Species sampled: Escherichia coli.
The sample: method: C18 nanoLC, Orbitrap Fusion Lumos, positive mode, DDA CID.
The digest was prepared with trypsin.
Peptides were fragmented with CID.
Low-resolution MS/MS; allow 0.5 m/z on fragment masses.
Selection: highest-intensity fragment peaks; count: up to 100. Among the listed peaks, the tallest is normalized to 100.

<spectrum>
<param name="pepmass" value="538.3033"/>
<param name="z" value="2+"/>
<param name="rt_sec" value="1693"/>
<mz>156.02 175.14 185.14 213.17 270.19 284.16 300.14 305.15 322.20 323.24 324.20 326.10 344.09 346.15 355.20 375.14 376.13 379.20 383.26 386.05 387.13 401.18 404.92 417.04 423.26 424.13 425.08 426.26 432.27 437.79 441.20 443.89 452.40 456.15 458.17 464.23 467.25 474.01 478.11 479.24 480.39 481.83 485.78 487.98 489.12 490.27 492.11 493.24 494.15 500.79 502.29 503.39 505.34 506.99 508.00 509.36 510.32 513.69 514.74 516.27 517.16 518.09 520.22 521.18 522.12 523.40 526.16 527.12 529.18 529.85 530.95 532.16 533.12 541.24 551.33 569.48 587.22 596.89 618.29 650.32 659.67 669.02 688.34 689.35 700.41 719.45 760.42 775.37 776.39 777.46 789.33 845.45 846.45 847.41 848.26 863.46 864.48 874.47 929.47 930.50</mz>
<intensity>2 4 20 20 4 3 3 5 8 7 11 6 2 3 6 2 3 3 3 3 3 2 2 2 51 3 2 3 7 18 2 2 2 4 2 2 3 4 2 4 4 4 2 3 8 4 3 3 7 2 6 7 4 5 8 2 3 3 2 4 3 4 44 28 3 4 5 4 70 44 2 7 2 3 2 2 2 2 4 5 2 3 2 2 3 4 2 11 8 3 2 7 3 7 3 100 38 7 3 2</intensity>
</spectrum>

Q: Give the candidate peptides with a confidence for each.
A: {"LVSGTEIQTK": "confident"}

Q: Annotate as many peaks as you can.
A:
a2	185.14
b2	213.17
b3	300.14
y3	376.13
y8-H2O²⁺	423.26
b5	458.17
y4	489.12
y4 isotope	490.27
parent-H2O²⁺	529.18
b6	587.22
y5	618.29
b7	700.41
y6	719.45
y8-H2O	845.45
y8	863.46
y8 isotope	864.48
b9	929.47
b9 isotope	930.50

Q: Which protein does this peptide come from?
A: Inner membrane protein YeeR (yeeR, P76361), residues 444 to 453.

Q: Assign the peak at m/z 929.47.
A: m/z 929.47 is identified as b9, representing the first 9 residues (LVSGTEIQT), charge 1+.

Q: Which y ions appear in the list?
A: y3, y4, y5, y6 and y8.